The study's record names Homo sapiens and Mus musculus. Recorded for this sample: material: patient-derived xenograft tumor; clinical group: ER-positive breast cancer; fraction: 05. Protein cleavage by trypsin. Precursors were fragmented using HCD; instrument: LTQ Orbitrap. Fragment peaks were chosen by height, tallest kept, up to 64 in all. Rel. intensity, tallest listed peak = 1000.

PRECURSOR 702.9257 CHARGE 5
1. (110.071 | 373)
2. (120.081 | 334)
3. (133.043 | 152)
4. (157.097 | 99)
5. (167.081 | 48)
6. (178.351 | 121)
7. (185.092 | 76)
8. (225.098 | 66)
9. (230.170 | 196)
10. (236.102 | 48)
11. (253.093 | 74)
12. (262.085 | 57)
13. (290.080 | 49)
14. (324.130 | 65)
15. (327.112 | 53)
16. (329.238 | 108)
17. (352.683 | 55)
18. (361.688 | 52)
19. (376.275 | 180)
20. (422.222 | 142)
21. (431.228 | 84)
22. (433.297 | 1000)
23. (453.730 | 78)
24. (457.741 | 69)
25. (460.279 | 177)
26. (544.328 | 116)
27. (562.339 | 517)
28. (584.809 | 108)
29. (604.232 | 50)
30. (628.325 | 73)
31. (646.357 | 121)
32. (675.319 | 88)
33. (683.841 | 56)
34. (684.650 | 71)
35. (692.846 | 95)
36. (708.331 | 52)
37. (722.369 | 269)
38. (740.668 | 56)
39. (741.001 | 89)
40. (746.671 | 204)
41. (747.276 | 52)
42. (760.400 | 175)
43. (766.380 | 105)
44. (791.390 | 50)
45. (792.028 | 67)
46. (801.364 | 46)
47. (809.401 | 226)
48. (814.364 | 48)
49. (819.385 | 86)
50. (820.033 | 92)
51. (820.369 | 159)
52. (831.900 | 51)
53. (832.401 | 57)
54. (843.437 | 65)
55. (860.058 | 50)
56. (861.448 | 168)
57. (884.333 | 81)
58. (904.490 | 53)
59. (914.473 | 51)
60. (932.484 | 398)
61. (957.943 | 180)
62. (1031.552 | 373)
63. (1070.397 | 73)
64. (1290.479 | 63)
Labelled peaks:
376.275  y1
433.297  y2
562.339  y3
722.369  y4
361.688  y4 2+
809.401  y5
453.730  y6 2+
329.238  b1
460.279  b2
646.357  b3
760.400  b4
861.448  b5
932.484  b6
1031.552  b7
584.809  b8 2+
628.325  b9 2+
692.846  b10 2+
766.380  b11 2+
831.900  b12 2+
957.943  b14 2+
684.650  b15 3+
708.331  b16 3+
746.671  b17 3+
820.033  b19 3+
544.328  y3-H2O
352.683  y4-H2O 2+
791.390  y5-H2O
843.437  b5-H2O
914.473  b6-H2O
683.841  b10-H2O 2+
904.490  a6
157.097  int(PS-CO)
167.081  int(PS-H2O)
185.092  int(PS)
225.098  int(HS)
253.093  int(HD)
262.085  int(C(+57.02)E-CO)
290.080  int(C(+57.02)E)
324.130  int(DHA)
110.071  immonium H
120.081  immonium F
133.043  immonium C(cam)
230.170  tag ion
820.369  b19 3+ isotope
832.401  b12 2+ isotope
Best hit: (+229.16)-VMWNTAVHSEFMHDHADYGFPSC(+57.02)EGK(+229.16) (confidence 0.99)
Elemental formula: C150[13C]8H226N38[15N]2O45S3; Calculated monoisotopic mass: 3509.5997 Da; Precursor error: -2.2 ppm; Bonds covered: 23 of 25; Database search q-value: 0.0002; From protein: Glutathione reductase, mitochondrial (GSR, P00390); Species: Homo sapiens; Precursor neutral mass: 3509.592 Da; Order not shown by the fragments: H13-D14, Y18-G19